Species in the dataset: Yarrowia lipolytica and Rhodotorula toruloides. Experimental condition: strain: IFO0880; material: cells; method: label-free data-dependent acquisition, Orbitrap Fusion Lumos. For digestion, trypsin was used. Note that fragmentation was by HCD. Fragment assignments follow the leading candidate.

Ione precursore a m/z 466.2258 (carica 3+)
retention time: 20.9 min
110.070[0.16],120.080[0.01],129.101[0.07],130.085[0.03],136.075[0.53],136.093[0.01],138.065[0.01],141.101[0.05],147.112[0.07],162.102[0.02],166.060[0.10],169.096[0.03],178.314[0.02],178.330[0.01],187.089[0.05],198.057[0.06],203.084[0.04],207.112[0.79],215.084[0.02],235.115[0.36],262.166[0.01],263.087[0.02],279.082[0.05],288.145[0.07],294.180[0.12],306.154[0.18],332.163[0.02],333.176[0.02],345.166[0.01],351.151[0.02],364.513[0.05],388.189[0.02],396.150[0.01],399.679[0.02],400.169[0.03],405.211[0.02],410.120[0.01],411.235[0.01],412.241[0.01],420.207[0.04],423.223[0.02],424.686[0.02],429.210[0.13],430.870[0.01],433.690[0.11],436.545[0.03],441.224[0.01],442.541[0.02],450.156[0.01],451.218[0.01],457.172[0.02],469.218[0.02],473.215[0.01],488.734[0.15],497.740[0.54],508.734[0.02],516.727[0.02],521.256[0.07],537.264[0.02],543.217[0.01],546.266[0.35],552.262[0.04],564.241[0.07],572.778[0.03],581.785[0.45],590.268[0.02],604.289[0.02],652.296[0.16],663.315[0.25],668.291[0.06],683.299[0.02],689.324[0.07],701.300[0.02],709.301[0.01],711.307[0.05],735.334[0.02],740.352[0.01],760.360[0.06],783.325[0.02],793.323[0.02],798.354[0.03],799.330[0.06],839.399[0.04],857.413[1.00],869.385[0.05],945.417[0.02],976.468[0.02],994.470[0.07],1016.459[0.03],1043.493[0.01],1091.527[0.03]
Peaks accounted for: 147.112 y1 +K; 294.180 y2 +F; 423.223 y3 +E; 552.262 y4 +E; 689.324 y5 +H; 345.166 y5^2; 760.360 y6 +A; 857.413 y7 +P; 429.210 y7^2; 994.470 y8 +H; 497.740 y8^2; 1091.527 y9 +P; 546.266 y9^2; 364.513 y9^3; 581.785 y10^2 +A; 388.189 y10^3; 663.315 y11^2 +Y; 129.101 y1-H2O; 130.085 y1-NH3; 405.211 y3-H2O; 839.399 y7-H2O; 420.207 y7-H2O^2; 976.468 y8-H2O; 488.734 y8-H2O^2; 537.264 y9-H2O^2; 572.778 y10-H2O^2; 207.112 a2; 141.101 int AP-CO; 169.096 int AP; 306.154 int APH; 396.150 int HEE; 469.218 int YAPH; 543.217 int HEEF; 564.241 int PAHEE; 711.307 int PAHEEF; 110.070 imm H; 120.080 imm F; 136.075 imm Y
Proposed peptide: AYAPHPAHEEFK 99%
Modifications: none | Precursor mass error: -1.1 ppm | Explained intensity: 75% | Cleavages seen: 11 of 11 | Measured neutral mass: 1395.656 Da | Order taken from the database: none